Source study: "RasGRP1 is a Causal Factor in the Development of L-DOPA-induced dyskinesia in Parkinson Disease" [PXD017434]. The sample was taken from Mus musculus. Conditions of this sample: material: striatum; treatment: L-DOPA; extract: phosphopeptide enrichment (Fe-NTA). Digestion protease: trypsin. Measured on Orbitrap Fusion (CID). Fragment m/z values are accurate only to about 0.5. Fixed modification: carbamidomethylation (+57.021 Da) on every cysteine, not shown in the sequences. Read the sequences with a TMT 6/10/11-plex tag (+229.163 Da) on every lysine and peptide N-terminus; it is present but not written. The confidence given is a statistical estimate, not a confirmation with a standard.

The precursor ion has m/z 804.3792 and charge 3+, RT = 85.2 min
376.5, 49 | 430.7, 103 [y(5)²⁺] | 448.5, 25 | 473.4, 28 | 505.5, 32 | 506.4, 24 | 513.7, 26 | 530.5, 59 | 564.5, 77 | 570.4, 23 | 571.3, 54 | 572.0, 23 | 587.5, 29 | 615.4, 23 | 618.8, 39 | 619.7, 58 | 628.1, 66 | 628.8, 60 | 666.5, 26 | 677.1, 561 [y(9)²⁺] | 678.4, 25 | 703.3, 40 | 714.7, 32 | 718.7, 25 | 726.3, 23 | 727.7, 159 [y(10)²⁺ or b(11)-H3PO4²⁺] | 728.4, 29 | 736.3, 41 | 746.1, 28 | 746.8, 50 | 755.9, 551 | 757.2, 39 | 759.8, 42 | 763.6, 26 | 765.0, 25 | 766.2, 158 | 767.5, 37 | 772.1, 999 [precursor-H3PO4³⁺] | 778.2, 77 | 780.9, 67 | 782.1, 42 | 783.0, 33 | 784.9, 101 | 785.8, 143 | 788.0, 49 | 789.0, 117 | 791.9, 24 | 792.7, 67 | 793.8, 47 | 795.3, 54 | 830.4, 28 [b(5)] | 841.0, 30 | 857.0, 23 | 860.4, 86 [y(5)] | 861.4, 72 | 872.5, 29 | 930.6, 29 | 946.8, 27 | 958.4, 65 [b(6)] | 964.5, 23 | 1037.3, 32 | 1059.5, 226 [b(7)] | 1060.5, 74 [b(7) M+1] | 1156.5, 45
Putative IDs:
* EVENEQTPVS(ph)EPEEEK [secure, 98%]
PTMs: phosphorylation on S10
Chemical formula: C93[13C]8H162N21[15N]2O42P
Bonds covered: 4 of 15
From protein: Band 4.1-like protein 2 (Epb41l2, O70318)
Taxon: Mus musculus
Stretches of unproven order: E1-E5, P8-E11, P12-K16